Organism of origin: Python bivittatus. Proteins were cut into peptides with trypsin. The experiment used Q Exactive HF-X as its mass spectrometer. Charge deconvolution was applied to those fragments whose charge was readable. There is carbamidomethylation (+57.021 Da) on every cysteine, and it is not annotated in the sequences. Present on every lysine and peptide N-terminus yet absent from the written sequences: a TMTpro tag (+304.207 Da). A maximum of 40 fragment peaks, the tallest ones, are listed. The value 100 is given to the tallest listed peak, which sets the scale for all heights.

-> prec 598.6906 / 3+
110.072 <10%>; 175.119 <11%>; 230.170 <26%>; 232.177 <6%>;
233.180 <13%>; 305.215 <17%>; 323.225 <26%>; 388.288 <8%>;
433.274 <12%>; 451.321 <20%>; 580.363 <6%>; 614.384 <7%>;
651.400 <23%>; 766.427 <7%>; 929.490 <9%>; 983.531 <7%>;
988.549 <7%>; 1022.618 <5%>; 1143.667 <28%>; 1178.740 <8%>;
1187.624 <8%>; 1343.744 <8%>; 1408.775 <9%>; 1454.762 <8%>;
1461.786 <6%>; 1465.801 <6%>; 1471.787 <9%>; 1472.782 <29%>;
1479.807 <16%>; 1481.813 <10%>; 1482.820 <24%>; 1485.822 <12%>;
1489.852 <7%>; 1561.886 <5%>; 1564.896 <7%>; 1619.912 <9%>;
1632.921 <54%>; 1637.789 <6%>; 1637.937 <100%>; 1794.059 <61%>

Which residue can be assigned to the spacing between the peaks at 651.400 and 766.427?
The peaks are 115.027 apart, matching aspartate (D) with residue mass 115.027.

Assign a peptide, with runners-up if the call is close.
{"QKYDAEK": "confident, 99%"}

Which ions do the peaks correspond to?
- 451.321: y1
- 580.363: y2
- 651.400: y3
- 766.427: y4
- 929.490: y5
- 433.274: b1
- 1143.667: b4
- 1343.744: b6
- 1794.059: parent
- 305.215: cleaved tag

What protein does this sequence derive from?
Nebulette isoform X1 (NEBL, A0A9F2NVJ8), residues 127 to 133.

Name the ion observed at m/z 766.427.
m/z 766.427, ion y4, the last 4 residues (DAEK), charge 1+.